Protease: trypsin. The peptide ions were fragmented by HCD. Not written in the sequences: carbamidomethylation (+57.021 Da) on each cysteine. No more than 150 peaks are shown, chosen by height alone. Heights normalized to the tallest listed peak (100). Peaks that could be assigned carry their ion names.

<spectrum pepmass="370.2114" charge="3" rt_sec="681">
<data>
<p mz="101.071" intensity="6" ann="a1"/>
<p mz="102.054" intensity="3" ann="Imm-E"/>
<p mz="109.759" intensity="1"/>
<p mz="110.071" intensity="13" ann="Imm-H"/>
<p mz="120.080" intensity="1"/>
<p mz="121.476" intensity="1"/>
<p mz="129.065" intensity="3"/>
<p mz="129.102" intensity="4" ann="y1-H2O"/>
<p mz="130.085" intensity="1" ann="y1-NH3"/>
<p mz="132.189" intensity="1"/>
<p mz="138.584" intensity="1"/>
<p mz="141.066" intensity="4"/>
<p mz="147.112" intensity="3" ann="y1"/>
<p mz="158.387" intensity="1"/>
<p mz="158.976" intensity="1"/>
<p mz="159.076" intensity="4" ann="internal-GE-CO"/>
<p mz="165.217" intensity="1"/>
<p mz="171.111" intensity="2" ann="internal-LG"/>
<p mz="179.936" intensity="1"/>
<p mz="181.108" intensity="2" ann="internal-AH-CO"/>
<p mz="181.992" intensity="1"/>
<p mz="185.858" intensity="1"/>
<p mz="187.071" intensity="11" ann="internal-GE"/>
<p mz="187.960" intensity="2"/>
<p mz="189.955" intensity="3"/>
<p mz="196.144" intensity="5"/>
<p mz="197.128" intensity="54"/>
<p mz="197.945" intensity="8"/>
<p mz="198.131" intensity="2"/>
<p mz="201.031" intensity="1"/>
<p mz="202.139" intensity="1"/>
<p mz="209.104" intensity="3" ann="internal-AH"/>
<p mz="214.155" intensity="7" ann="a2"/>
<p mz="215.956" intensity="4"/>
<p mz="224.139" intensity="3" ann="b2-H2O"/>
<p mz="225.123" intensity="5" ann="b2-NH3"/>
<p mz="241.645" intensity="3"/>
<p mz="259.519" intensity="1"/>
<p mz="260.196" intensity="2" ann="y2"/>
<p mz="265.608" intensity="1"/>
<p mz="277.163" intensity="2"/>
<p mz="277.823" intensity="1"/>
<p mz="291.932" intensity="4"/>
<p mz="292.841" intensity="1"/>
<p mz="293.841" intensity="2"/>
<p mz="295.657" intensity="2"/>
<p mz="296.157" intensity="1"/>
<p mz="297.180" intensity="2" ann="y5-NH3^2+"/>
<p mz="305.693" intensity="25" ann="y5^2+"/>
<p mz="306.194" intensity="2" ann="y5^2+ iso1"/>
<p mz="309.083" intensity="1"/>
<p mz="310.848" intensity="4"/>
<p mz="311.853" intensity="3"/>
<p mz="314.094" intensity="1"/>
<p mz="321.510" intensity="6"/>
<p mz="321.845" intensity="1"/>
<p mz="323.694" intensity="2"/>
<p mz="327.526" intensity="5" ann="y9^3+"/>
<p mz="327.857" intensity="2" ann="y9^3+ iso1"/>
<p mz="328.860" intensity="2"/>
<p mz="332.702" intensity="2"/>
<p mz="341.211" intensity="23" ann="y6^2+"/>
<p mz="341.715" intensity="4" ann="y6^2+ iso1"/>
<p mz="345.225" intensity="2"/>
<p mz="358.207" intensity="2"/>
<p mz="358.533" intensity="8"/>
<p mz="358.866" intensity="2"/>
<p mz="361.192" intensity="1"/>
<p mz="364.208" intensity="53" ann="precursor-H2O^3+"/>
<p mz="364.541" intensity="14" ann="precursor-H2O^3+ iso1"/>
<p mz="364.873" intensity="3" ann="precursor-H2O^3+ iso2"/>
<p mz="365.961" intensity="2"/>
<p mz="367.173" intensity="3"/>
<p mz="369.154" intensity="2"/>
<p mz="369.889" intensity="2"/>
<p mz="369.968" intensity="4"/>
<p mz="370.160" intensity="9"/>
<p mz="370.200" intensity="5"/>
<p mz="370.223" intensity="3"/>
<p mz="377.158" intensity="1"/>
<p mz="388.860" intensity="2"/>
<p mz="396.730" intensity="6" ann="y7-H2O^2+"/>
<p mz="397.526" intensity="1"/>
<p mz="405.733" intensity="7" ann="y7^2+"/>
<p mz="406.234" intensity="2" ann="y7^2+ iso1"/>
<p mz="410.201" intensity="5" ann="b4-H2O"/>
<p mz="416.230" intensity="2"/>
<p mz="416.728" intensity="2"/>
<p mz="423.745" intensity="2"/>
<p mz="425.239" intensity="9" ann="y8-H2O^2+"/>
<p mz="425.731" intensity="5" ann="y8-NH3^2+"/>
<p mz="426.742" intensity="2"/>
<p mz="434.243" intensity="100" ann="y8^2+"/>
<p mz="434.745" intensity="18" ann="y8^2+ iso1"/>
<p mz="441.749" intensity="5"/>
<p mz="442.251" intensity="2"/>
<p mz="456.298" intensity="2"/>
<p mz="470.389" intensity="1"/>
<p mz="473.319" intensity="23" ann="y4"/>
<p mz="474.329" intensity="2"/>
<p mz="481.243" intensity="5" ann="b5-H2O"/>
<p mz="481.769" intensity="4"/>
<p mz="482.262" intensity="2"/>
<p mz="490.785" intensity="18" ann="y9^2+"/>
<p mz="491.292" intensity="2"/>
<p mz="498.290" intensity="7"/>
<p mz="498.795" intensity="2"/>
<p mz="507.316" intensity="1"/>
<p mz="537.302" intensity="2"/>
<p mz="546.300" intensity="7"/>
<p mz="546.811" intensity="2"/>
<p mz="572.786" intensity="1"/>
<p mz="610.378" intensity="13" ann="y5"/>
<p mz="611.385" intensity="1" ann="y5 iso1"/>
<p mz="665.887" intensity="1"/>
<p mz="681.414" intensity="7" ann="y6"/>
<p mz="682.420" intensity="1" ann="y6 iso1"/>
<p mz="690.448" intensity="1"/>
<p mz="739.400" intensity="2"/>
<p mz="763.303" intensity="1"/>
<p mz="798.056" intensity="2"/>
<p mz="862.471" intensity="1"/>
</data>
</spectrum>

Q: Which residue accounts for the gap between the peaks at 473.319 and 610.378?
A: A residue mass of 137.059, that of histidine (H), matches the observed gap of 137.059.

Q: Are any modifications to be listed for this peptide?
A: No, none to report.

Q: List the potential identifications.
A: {"QLGEAHGRLK": 0.99}